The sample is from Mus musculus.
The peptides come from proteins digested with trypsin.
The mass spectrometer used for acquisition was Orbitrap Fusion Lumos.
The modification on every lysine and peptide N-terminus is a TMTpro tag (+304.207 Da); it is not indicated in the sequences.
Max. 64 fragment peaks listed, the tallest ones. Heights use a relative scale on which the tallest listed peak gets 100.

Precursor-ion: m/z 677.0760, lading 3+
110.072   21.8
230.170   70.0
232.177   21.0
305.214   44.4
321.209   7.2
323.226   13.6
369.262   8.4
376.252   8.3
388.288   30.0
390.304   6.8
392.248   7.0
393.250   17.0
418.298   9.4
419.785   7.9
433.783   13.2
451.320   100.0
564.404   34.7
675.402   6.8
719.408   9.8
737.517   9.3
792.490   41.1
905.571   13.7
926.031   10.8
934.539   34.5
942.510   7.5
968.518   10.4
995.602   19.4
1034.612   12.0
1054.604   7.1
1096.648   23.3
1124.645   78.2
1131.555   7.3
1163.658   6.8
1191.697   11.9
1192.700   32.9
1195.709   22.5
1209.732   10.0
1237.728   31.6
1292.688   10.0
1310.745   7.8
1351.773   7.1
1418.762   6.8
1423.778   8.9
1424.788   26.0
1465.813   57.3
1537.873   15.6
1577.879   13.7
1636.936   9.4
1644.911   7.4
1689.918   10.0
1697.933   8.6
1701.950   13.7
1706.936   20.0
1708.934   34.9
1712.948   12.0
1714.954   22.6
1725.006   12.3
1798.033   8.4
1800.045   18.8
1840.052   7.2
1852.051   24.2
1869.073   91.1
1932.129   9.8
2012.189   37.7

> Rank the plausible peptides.
* KEEEINNLK	99%

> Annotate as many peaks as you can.
cleaved tag 305.214 | b(1)++ 369.262 | b(2)++ 433.783 | y(1)+ 451.320 | y(2)+ 564.404 | b(1)+ 737.517 | y(4)+ 792.490 | y(5)+ 905.571 | b(3)+ 995.602 | y(6)+ 1034.612 | a(4)+ 1096.648 | b(4)+ 1124.645 | y(7)+ 1163.658 | a(5)+ 1209.732 | b(5)+ 1237.728 | b(6)+ 1351.773 | b(7)+ 1465.813